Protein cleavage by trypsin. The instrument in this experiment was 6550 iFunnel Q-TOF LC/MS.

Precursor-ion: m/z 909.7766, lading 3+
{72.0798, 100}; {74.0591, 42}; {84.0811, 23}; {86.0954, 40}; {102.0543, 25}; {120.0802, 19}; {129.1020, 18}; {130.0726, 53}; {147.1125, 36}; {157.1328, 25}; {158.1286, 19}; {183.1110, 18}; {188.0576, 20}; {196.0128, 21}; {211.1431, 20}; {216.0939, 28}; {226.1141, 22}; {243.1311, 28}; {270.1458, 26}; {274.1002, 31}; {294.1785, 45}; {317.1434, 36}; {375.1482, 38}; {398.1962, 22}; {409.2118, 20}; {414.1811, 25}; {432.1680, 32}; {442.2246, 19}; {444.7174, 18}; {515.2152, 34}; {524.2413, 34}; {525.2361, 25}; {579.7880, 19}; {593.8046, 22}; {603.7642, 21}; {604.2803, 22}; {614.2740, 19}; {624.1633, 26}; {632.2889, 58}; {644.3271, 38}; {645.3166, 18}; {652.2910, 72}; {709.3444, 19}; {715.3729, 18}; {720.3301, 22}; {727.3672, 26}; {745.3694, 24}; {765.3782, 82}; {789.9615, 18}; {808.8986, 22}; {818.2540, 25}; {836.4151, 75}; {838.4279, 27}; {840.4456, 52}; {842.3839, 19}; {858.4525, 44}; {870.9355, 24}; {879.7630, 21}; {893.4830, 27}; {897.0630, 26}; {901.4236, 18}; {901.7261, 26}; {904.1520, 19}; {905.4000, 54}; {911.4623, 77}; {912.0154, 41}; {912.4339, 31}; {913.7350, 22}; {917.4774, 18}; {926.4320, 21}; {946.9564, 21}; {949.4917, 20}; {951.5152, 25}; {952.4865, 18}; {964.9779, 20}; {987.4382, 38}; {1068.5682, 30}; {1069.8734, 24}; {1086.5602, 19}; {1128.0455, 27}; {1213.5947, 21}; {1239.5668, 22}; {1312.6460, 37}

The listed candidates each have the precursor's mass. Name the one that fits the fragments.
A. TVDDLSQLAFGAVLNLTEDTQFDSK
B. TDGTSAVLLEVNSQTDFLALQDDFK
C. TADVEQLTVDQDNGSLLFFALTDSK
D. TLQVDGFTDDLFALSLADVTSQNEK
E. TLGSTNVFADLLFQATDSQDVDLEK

Answer: B

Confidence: 0.99
Labelled peaks:
72.0798,V immonium
74.0591,y1(2+)
84.0811,K-17 immonium
86.0954,L/I immonium
102.0543,E immonium
120.0802,F immonium
129.1020,y1-18
147.1125,y1
243.1311,internal-LE
274.1002,b3
294.1785,y2
317.1434,internal-SQT
375.1482,b4
409.2118,y3
432.1680,internal-SQTD
515.2152,b6-18
524.2413,y4
614.2740,b7-18
632.2889,b7
652.2910,y5
727.3672,b8-18
745.3694,b8
765.3782,y6
836.4151,y7
840.4456,b9-18
858.4525,b9
870.9355,y15(2+)
926.4320,y16-18(2+)
949.4917,y8
1068.5682,b11-18
1086.5602,b11
1312.6460,y11